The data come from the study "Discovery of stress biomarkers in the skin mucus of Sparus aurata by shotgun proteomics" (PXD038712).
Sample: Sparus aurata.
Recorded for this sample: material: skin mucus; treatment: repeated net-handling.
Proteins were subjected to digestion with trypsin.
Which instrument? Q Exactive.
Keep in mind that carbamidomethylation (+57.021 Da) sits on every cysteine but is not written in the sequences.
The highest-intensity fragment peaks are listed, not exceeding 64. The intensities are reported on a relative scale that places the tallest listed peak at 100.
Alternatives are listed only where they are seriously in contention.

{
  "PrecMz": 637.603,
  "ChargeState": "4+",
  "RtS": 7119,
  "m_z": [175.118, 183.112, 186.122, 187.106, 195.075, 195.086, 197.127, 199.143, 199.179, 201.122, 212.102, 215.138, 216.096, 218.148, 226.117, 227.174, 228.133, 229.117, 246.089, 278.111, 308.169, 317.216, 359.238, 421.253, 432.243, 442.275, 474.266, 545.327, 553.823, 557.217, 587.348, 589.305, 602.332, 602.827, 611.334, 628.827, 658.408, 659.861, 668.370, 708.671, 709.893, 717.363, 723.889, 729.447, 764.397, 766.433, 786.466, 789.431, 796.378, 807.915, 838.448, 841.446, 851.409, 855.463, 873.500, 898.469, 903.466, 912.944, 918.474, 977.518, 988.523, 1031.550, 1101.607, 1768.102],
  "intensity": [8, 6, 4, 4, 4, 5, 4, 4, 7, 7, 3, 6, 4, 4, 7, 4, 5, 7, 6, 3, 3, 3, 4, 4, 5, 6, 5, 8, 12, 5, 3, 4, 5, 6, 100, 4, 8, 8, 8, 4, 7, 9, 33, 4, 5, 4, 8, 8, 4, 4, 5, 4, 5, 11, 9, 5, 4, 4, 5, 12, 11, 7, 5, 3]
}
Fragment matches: 218.148 [y(2)]; 317.216 [y(3)]; 432.243 [y(4)]; 545.327 [y(5)]; 658.408 [y(6)]; 729.447 [y(7)]; 786.466 [y(8)]; 873.500 [y(9)]; 988.523 [y(10)]; 1101.607 [y(11)]; 553.823 [b(9)++]; 611.334 [b(10)++]; 659.861 [b(11)++]; 723.889 [b(12)++]; 201.122 [y(2)-NH3]; 602.332 [b(10)-H2O++]; 602.827 [b(10)-NH3++]; 199.179 [int LL-CO]; 216.096 [int SGA]; 226.117 [int PQ]; 227.174 [int LL]; 228.133 [int VQ]; 229.117 [int LD]
Peptide: RVQQRPLLDDPQLDSGALIDVAK, probability 99%
Bonds covered: 13 of 22
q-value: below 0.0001
Residues the ladder does not order: R1-D9, A22-K23